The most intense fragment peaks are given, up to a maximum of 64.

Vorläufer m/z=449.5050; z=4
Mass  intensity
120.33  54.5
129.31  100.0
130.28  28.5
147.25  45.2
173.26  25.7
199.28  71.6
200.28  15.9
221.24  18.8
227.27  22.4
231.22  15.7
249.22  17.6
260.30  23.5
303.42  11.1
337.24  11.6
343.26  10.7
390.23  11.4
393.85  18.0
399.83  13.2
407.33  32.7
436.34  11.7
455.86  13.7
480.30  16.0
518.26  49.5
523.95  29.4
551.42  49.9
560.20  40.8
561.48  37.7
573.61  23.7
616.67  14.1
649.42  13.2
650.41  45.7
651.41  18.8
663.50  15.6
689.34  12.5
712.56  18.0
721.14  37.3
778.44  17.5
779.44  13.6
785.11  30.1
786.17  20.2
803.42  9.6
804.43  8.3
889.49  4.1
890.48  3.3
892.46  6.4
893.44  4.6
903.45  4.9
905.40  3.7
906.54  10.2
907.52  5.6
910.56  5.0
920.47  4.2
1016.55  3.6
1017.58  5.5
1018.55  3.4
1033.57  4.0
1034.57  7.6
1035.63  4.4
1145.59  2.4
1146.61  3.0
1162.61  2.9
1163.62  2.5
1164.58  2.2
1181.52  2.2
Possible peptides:
1. LIKDYQQKEIEFLK (almost certain, 99%)
Elemental formula: C84H135N19O24
Precursor mass error: -1.0 ppm
Explained intensity: 46%
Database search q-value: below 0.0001
From protein: Neurabin-2 (Ppp1r9b, Q6R891)
Protein positions: 761-774
Residues whose order the peaks leave open: I10-E11
Labelled peaks: y1 at 147.25, y2 at 260.30, y3 at 407.33, y5 at 649.42, y6 at 778.44, y7 at 906.54, y8 at 1034.57, y8++ at 518.26, y9 at 1162.61, y10++ at 663.50, y11++ at 721.14, y12++ at 785.11, y12+++ at 523.95, y13+++ at 561.48, b2 at 227.27, b7 at 889.49, b8 at 1017.58, b9 at 1146.61, b3-H2O at 337.24, b7-H2O++ at 436.34, a2 at 199.28, immonium F at 120.33, y7 13C at 907.52, b8 13C at 1018.55, y8 13C at 1035.63, y9 13C at 1163.62

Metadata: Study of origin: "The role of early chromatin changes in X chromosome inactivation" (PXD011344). Sample organism: Mus musculus. Experimental condition: strain: TX1072 female embryonic stem cell line or derived clone; material: embryonic stem cell nuclear extract; extract: anti-FLAG immunoprecipitation, on-bead digest. Protease used: trypsin. The instrument was Orbitrap Fusion, and the fragmentation method was HCD. Expect fragment mass errors of up to 0.5 m/z.